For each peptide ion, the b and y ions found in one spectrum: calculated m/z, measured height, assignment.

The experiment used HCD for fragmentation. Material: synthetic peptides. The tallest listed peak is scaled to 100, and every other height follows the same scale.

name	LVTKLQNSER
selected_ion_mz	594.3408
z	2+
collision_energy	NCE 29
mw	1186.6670
Ion m/z | relative abundance | Ion
1074.5902 | 1 | y9
975.5218 | 64 | y8
874.4741 | 23 | y7
746.3792 | 69 | y6
683.4450 | 1 | b6
633.2951 | 38 | y5
555.3865 | 8 | b5
537.7988 | 25 | y9²⁺
505.2365 | 13 | y4
488.2645 | 100 | y8²⁺
442.3024 | 4 | b4
437.7407 | 24 | y7²⁺
391.1936 | 3 | y3
314.2074 | 7 | b3
213.1598 | 25 | b2
175.1190 | 8 | y1
//

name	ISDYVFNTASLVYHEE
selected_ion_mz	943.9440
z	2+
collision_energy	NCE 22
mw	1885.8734
Ion m/z | relative abundance | Ion
1408.6743 | 29 | y12
1309.6060 | 100 | y11
1162.5375 | 71 | y10
1048.4945 | 29 | y9
947.4469 | 43 | y8
940.4411 | 14 | b8
876.4098 | 43 | y7
789.3777 | 14 | y6
725.3505 | 14 | b6
676.2937 | 57 | y5
578.2820 | 71 | b5
577.2253 | 43 | y4
479.2137 | 29 | b4
414.1619 | 29 | y3
316.1503 | 29 | b3
//

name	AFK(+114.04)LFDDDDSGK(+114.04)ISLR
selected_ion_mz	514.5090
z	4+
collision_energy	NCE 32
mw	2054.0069
Ion m/z | relative abundance | Ion
1334.6183 | 3 | y11
1219.5913 | 3 | y10
1104.5643 | 6 | y9
989.5374 | 12 | y8
874.5105 | 27 | y7
787.4785 | 32 | y6
741.3470 | 18 | y12²⁺
730.4570 | 16 | y5
721.4032 | 4 | b5
667.8127 | 19 | y11²⁺
610.2993 | 13 | y10²⁺
574.3348 | 49 | b4
552.7858 | 10 | y9²⁺
495.2724 | 9 | y8²⁺
488.3191 | 100 | y4
461.2507 | 38 | b3
437.7589 | 12 | y7²⁺
394.2429 | 7 | y6²⁺
375.2350 | 99 | y3
365.7321 | 10 | y5²⁺
288.2030 | 20 | y2
231.1290 | 6 | b3²⁺
219.1128 | 15 | b2
175.1190 | 23 | y1
//

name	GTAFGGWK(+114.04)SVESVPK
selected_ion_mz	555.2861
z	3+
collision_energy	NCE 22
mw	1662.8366
Ion m/z | relative abundance | Ion
987.5469 | 2 | y8
919.4421 | 3 | b8
753.3910 | 100 | y13²⁺
745.4091 | 31 | y7
717.8724 | 58 | y12²⁺
677.3042 | 2 | b7
658.3770 | 8 | y6
644.3382 | 46 | y11²⁺
615.8275 | 7 | y10²⁺
587.3168 | 4 | y9²⁺
559.3086 | 21 | y5
494.2771 | 10 | y8²⁺
460.2247 | 7 | b8²⁺
430.2660 | 5 | y4
377.1819 | 5 | b4
373.2082 | 2 | y7²⁺
343.2340 | 1 | y3
329.6921 | 2 | y6²⁺
244.1656 | 15 | y2
230.1135 | 4 | b3
159.0764 | 17 | b2
147.1128 | 3 | y1
//

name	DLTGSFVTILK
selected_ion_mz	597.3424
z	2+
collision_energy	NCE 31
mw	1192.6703
Ion m/z | relative abundance | Ion
965.5666 | 100 | y9
864.5189 | 69 | y8
807.4974 | 27 | y7
720.4655 | 24 | y6
573.3970 | 20 | y5
373.2809 | 12 | y3
330.1660 | 12 | b3
260.1969 | 20 | y2
229.1183 | 53 | b2
147.1128 | 16 | y1
//

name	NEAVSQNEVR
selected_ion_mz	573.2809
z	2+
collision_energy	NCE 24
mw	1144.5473
Ion m/z | relative abundance | Ion
902.4690 | 57 | y8
831.4319 | 49 | y7
732.3635 | 100 | y6
645.3315 | 10 | y5
517.2729 | 9 | y4
516.2595 | 2 | y9²⁺
501.2303 | 3 | b5
451.7382 | 3 | y8²⁺
416.2196 | 2 | y7²⁺
414.1983 | 23 | b4
403.2299 | 3 | y3
366.6854 | 2 | y6²⁺
315.1299 | 69 | b3
274.1874 | 5 | y2
244.0928 | 67 | b2
175.1190 | 5 | y1
//

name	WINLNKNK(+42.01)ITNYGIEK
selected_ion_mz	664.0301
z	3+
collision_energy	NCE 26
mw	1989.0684
Ion m/z | relative abundance | Ion
1221.6473 | 4 | y10
1107.6045 | 3 | y9
1053.5840 | 2 | b8
937.4989 | 8 | y8
902.5018 | 25 | y15²⁺
883.4785 | 3 | b7
845.9598 | 100 | y14²⁺
824.4149 | 25 | y7
788.9383 | 14 | y13²⁺
732.3963 | 15 | y12²⁺
723.3672 | 5 | y6
675.3748 | 5 | y11²⁺
609.3243 | 4 | y5
527.2977 | 7 | b4
446.2609 | 3 | y4
414.2136 | 4 | b3
300.1707 | 10 | b2
276.1554 | 3 | y2
147.1128 | 3 | y1
//

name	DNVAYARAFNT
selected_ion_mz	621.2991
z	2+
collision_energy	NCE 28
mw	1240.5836
Ion m/z | relative abundance | Ion
1122.5327 | 2 | b10
1012.5211 | 11 | y9
1008.4897 | 10 | b9
913.4526 | 71 | y8
861.4213 | 4 | b8
842.4155 | 52 | y7
790.3842 | 3 | b7
679.3522 | 25 | y6
608.3151 | 7 | y5
563.2460 | 2 | b5
400.1827 | 16 | b4
329.1456 | 43 | b3
234.1084 | 7 | y2
230.0771 | 100 | b2
120.0655 | 4 | y1
//

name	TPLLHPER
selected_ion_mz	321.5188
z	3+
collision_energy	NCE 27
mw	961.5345
Ion m/z | relative abundance | Ion
764.4413 | 14 | y6
651.3573 | 41 | y5
538.2732 | 48 | y4
431.2507 | 30 | y7²⁺
401.2143 | 100 | y3
382.7243 | 31 | y6²⁺
326.1823 | 17 | y5²⁺
312.1918 | 3 | b3
304.1616 | 10 | y2
269.6403 | 40 | y4²⁺
201.1108 | 35 | y3²⁺
199.1077 | 3 | b2
175.1190 | 16 | y1
//